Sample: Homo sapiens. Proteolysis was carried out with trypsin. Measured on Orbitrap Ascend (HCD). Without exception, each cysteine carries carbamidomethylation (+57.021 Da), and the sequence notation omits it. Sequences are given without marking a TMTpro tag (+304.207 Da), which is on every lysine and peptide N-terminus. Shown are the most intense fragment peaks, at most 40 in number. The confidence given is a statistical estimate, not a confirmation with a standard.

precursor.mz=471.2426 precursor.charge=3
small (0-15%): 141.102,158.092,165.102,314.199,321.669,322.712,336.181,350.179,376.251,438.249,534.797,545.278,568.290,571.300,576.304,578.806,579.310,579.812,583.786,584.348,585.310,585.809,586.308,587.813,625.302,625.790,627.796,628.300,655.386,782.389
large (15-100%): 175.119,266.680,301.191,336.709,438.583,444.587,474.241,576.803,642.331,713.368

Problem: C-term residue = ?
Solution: R = arginine.

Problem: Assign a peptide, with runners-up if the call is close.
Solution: ARS[Phospho]APAGGGGAR
Match confidence: almost certain

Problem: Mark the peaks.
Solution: 158.092 = y1-NH3; 175.119 = y1; 266.680 = b2 2+; 301.191 = b3-H3PO4 2+; 321.669 = y8 2+; 336.709 = b4-H3PO4 2+; 350.179 = b3 2+; 376.251 = b1; 438.583 = precursor-H3PO4 3+; 474.241 = y6; 534.797 = b10-H3PO4 2+; 545.278 = y7; 583.786 = b10 2+; 625.302 = y8-NH3; 642.331 = y8; 713.368 = y9; 782.389 = y10-H3PO4

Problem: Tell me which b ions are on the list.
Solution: b1, b2, b3 and b10.